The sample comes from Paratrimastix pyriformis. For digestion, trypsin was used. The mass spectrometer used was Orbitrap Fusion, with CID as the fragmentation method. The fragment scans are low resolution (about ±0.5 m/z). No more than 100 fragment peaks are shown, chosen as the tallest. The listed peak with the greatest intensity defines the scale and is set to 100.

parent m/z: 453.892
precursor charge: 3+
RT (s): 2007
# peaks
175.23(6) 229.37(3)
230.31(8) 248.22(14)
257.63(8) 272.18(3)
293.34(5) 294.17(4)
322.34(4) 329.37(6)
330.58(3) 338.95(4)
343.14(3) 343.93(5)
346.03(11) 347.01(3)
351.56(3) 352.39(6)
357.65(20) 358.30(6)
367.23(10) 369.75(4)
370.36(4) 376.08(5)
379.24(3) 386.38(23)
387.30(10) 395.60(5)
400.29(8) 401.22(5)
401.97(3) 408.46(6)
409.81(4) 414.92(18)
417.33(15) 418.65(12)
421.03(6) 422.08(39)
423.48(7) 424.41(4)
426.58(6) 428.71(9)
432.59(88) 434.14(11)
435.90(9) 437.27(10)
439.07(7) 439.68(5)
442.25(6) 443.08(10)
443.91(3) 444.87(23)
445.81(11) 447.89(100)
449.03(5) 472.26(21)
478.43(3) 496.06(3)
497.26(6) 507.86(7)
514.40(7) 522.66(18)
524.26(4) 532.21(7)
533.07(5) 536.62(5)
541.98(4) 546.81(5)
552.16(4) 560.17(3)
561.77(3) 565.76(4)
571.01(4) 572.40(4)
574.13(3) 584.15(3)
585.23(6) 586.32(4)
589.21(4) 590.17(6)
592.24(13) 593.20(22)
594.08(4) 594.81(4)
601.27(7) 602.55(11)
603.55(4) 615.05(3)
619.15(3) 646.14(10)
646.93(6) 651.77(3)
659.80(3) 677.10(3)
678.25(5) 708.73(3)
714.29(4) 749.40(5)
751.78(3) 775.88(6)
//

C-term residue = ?
R, that is, arginine.

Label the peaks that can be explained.
y3 (346.03); b4++ (357.65); b1 (367.23); b5++ (386.38); b6++ or y9-H2O++ (414.92); y4 (417.33); precursor-H2O+++ (447.89); b7++ (472.26); y5 (532.21); b3 (585.23); y6 (589.21); b10++ (593.20); y7 (646.14); b4 (714.29)

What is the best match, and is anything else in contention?
1) [TMT6plex]-HFAEGGDAGNR (0.99)

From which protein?
Multisubstrate pseudouridine synthase 7 (PAPYR_1242, A0ABQ8USG0), residues 863 to 873.

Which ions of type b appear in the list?
b1, b3, b4, b5, b7 and b10.